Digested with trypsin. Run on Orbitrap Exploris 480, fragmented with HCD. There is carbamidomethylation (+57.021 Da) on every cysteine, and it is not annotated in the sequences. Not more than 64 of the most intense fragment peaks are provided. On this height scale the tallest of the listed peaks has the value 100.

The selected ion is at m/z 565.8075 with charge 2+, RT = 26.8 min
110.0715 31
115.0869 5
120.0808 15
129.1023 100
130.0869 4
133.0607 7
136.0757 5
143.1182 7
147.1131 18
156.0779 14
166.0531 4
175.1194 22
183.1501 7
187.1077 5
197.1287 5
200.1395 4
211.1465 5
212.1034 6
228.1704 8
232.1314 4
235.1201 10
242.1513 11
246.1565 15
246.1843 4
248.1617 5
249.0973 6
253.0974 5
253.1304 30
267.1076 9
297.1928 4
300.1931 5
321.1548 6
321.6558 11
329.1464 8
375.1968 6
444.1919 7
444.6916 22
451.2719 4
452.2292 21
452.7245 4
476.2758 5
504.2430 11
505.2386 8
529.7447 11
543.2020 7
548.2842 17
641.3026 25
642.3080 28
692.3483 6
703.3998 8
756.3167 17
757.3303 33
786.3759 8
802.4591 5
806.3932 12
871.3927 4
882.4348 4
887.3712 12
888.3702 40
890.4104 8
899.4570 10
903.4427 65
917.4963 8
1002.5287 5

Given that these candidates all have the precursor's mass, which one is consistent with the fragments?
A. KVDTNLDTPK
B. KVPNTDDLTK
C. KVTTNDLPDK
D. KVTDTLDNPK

Which one? B, KVPNTDDLTK. Matched b and y ions per candidate: 5 for A, 9 for B, 5 for C and 5 for D.

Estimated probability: 0.99
Interpreted peaks: 129.1023 y1-H2O, 130.0869 y1-NH3, 147.1131 y1, 211.1465 b2-NH3, 228.1704 b2, 248.1617 y2, 452.2292 y8++, 476.2758 y4, 692.3483 y6, 806.3932 y7, 903.4427 y8, 1002.5287 y9